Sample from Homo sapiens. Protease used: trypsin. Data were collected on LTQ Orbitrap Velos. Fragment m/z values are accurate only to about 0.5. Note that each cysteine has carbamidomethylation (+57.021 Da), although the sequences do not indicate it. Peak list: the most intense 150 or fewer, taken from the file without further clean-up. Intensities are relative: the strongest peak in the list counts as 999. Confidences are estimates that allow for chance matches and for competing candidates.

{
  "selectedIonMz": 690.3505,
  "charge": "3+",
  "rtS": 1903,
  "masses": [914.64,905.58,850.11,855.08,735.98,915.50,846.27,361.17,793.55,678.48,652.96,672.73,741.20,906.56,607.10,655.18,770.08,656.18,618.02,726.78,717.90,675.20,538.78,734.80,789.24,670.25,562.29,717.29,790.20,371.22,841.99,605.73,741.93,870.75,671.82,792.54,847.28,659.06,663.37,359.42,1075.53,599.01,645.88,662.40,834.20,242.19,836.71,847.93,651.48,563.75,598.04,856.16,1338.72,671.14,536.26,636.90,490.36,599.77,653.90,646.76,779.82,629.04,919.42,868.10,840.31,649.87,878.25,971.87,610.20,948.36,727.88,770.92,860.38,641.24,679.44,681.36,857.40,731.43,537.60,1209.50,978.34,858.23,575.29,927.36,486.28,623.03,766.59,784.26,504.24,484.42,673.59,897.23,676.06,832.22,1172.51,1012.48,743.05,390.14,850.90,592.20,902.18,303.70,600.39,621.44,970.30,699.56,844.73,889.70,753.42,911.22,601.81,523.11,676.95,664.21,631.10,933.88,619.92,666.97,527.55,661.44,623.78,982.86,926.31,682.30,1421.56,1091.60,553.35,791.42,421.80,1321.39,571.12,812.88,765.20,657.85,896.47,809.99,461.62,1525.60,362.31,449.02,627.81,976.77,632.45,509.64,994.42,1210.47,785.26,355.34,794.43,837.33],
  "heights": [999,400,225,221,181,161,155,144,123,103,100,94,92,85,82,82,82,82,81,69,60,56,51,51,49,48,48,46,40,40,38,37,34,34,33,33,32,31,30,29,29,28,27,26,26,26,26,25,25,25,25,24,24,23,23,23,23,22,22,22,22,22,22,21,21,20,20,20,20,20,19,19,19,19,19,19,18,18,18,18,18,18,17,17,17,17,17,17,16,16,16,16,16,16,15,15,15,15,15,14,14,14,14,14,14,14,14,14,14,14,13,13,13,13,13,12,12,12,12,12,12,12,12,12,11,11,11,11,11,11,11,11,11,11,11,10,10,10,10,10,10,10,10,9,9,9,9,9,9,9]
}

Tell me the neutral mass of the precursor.
2068.030 Da, where the mass equals 3 times (m/z − 1.00728).

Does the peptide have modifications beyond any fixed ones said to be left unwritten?
No modifications to list.

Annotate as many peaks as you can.
361.17: y2, 490.36: y3, 1075.53: y8, 607.10: y9++, 735.98: y11++, 793.55: y12++, 850.11: y13++, 914.64: y14++, 652.96: y15+++, 242.19: b2, 371.22: b3, 1338.72: b11, 855.08: b14++, 905.58: y14-H2O++, 840.31: b7-NH3, 846.27: b14-H2O++ or b14-NH3++, 362.31: y2 isotope

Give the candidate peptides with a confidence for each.
1. LKELDEEHSQELKEWR (99%)

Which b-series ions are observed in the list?
b2, b3, b11 and b14.

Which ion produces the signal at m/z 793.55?
m/z 793.55 represents y12++, namely the last 12 residues (DEEHSQELKEWR), charge 2+.

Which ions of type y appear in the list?
y2, y3, y8, y9, y11, y12, y13, y14 and y15.

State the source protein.
STE20-like serine/threonine-protein kinase (SLK, Q9H2G2), residues 1164 to 1179.